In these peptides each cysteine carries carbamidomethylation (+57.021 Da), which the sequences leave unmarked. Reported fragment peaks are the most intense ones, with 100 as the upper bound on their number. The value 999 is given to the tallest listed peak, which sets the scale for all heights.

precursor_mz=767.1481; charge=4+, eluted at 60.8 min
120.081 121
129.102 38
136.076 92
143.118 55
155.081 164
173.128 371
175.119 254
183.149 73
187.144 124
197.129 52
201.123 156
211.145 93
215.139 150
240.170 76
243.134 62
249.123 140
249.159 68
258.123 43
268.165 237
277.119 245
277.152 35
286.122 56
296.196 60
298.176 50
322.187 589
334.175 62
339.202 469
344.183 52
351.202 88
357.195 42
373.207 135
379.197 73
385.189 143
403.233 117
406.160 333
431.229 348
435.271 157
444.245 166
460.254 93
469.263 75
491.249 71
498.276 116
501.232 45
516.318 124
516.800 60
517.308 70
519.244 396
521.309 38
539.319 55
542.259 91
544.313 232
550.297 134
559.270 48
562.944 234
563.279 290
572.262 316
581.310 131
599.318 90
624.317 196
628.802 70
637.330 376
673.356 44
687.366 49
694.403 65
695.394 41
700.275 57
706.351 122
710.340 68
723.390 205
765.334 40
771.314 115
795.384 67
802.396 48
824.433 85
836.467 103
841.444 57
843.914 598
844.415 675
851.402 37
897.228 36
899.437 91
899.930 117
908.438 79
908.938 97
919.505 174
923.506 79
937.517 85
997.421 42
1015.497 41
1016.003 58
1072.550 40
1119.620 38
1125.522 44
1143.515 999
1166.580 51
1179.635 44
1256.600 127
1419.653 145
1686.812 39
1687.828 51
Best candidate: SLPLQPGMVITIEPGIYIPEDDKDAPEK
Confidence: 99%
Close rivals: none found
Mods: none | Chemical formula: C138H221N31O45S | Precursor mass error: -1.5 ppm | Source protein: Xaa-Pro aminopeptidase 3 (XPNPEP3, Q9NQH7) | Observed mass: 3064.563 Da | Order not shown by the fragments: S1-L2, L4-Q5, P6-M8, T11-I12, G15-I16, P19-D21, P26-K28
Explained peaks: {"129.102": "y1-H2O", "136.076": "imm Y", "173.128": "a2", "201.123": "b2", "268.165": "PGI internal", "286.122": "PGM internal", "298.176": "b3", "334.175": "GIY internal", "339.202": "PLQ internal", "344.183": "y6^2", "373.207": "y3", "385.189": "PGMV internal", "431.229": "PGIY internal", "444.245": "y4", "498.276": "PGMVI internal", "521.309": "b5-H2O", "539.319": "b5", "544.313": "PGIYI internal", "559.270": "y5", "562.944": "y15^3", "563.279": "y15^3+i", "572.262": "y10^2", "599.318": "PGMVIT internal", "624.317": "PLQPGM internal", "628.802": "y11^2", "687.366": "y6", "700.275": "PEDDKD internal", "710.340": "y12^2", "795.384": "y14^2", "802.396": "y7", "824.433": "b8", "843.914": "y15^2", "844.415": "y15^2+i", "899.437": "y16-H2O^2", "899.930": "y16-NH3^2", "908.438": "y16^2", "908.938": "y16^2+i", "923.506": "b9", "1015.497": "y18^2", "1016.003": "y18^2+i", "1119.620": "b11-H2O", "1143.515": "y10", "1256.600": "y11", "1419.653": "y12", "1686.812": "y15", "1687.828": "y15+i"}

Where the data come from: The sample was taken from Homo sapiens. Proteins were proteolysed with trypsin. Fragmentation method: HCD.